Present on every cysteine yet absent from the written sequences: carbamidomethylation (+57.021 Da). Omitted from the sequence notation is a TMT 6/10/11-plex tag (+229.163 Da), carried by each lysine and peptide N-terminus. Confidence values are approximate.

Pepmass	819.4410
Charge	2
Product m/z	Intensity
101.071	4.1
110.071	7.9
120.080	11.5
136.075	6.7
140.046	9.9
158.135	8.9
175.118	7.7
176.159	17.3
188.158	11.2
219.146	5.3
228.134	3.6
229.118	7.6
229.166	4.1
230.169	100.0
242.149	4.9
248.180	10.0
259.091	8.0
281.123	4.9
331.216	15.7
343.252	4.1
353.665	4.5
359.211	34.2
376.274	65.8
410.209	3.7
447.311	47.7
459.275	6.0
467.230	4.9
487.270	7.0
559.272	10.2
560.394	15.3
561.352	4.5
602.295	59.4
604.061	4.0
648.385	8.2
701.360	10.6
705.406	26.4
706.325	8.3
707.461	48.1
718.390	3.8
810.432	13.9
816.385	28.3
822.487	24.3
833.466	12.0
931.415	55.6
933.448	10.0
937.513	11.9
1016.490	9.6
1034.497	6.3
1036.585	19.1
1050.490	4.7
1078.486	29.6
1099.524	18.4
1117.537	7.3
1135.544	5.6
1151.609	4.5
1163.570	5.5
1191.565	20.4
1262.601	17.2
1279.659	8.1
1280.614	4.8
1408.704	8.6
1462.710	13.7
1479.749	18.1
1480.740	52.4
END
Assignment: EQDVDDFIAK, 0.99
Mods: only the fixed ones
Chemical formula: C67[13C]8H118N14[15N]2O24
Mass error: -2.4 ppm
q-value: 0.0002
Source protein: N-acetylgalactosamine kinase (NEMVEDRAFT_v1g197607, A7RIH5)
Protein positions: 407-416
Taxon: Nematostella vectensis
Precursor neutral mass: 1636.867 Da
Peaks accounted for: 101.071 immonium Q | 120.080 immonium F | 230.169 cleaved tag | 331.216 a1 | 359.211 b1 | 376.274 y1 | 447.311 y2 | 459.275 a2 | 487.270 b2 | 560.394 y3 | 602.295 b3 | 701.360 b4 | 707.461 y4 | 810.432 p-H2O++ | 816.385 b5 | 822.487 y5 | 931.415 b6 | 937.513 y6 | 1036.585 y7 | 1050.490 a7 | 1078.486 b7 | 1151.609 y8 | 1163.570 a8 | 1191.565 b8 | 1262.601 b9 | 1279.659 y9

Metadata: Source species: Nematostella vectensis. Recorded for this sample: material: decellularized mesoglea (extracellular matrix). Proteins were proteolysed with trypsin. MS/MS acquired on Q Exactive.